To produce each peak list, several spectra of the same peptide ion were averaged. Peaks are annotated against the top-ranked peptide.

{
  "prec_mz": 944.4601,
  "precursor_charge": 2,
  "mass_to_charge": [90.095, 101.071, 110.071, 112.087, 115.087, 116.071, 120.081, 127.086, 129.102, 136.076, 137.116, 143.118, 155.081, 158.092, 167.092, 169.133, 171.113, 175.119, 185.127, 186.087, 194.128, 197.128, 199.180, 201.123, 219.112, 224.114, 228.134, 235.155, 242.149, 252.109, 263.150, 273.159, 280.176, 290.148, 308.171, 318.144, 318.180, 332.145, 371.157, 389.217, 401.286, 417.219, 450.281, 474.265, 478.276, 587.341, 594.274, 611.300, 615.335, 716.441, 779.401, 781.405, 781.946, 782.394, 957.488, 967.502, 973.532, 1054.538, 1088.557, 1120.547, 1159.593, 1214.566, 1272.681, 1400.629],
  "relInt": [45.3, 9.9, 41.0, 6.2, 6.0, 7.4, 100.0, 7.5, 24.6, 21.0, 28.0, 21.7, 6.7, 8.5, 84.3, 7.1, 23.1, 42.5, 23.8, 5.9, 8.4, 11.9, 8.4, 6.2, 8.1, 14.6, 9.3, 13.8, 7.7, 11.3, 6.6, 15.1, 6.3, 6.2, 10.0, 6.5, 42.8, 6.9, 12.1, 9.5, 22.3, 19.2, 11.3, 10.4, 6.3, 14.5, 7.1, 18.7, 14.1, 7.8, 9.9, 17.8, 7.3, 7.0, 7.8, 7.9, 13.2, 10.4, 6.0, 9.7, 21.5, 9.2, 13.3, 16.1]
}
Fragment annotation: 175.119 y1+ | 417.219 y4+ | 611.300 y5+ | 781.405 y7+ | 967.502 y9+ | 1054.538 y10+ | 1214.566 y11+ | 1400.629 y13+ | 171.113 b2+ | 318.180 b3+ | 389.217 b4+ | 158.092 y1-NH3+ | 594.274 y5-NH3+ | 143.118 a2+ | 228.134 int(AVG) | 110.071 imm. H | 112.087 imm. R-NH3 | 120.081 imm. F
Suggested sequence: GLFAVGEC[Carbamidomethyl]SSVGLH[Carbamidomethyl]GANR, 99%
Mods: carbamidomethylation on C8 and carbamidomethylation on H14; Matched intensity: 40%; Bonds covered: 11 of 17; Source protein: Fumarate reductase flavoprotein subunit (frdA, P00363); Organism: Escherichia coli; Residues whose order the peaks leave open: G1-L2, G6-E7, S10-V11, G12-L13, G15-N17

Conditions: Sample source (organism): Escherichia coli. The method of fragmentation was HCD.